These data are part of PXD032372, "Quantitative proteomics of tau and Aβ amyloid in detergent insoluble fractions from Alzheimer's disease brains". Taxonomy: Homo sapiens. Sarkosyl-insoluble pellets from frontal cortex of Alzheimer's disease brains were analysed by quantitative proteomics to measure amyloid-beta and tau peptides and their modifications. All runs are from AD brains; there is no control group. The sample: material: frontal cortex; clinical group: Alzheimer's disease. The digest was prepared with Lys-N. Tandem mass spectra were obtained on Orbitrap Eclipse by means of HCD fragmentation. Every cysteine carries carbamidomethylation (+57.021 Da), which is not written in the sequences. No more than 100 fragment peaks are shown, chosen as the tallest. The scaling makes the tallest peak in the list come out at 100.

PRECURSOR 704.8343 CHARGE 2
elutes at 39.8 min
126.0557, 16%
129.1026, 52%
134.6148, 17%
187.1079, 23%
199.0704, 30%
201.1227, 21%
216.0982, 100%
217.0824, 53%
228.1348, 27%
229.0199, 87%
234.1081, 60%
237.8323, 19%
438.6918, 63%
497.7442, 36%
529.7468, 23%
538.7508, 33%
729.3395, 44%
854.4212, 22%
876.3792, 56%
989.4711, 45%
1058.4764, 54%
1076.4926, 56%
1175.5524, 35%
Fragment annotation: 234.11 y2 +QS | 729.34 b6 | 876.38 b7 +M[+15.9949] | 438.69 b7^2+ | 989.47 b8 +L | 1076.49 b9 +S | 538.75 b9^2+ | 1175.55 b10 +V | 216.10 y2-H2O | 217.08 y2-NH3 | 1058.48 b9-H2O | 529.75 b9-H2O^2+ | 187.11 int. SV | 201.12 int. LS | 228.13 int. VQ
Peptide: KEVDEQM[+15.9949]LSVQS
Certainty: strong, 90%
Alternative assignments: none
Chemical formula: C57H97N15O24S; Calculated mass: 1407.6552 Da; Mass error: -0.8 ppm; Neutral mass: 1407.654 Da